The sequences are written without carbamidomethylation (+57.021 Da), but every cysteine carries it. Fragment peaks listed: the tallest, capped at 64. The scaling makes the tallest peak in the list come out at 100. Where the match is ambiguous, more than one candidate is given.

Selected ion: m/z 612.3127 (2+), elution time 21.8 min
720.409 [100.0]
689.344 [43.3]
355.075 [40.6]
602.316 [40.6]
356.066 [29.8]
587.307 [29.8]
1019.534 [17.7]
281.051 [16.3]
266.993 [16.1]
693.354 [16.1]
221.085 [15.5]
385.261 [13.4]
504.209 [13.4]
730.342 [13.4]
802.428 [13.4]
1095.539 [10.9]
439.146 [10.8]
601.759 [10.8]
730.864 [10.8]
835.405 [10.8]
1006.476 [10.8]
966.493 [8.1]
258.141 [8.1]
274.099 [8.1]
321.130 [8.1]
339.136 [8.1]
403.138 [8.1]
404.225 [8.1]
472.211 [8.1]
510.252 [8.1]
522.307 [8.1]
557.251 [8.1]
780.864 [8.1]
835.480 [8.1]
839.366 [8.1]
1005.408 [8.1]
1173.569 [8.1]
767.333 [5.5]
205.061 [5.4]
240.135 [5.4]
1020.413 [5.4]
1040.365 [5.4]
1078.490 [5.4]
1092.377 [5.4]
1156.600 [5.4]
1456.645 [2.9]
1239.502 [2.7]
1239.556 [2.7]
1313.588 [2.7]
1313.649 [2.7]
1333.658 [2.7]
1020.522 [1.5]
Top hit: KEMDPTHPIR, almost certain
Elemental formula: C52H86N16O16S
Monoisotopic mass: 1222.6128 Da
Neutral mass: 1222.611 Da
Residues whose order the peaks leave open: M3-D4, P5-T6, P8-R10
Labelled peaks: b2-H2O 240.135, b2 258.141, y3 385.261, b4 504.209, y4 522.307, y6 720.409, b7 839.366, y8 966.493, y9-NH3 1078.490, y9 1095.539

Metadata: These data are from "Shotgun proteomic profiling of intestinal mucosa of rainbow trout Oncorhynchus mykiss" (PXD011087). Sample origin: Oncorhynchus mykiss. Experimental condition: material: posterior intestinal mucosa; treatment: Yersinia ruckeri biotype 2 (A7959-11) bath exposure; time: 3 days post exposure; extract: FASP tryptic digest. Enzymatic digestion was performed using trypsin. Mass spectrometer used: TripleTOF 5600.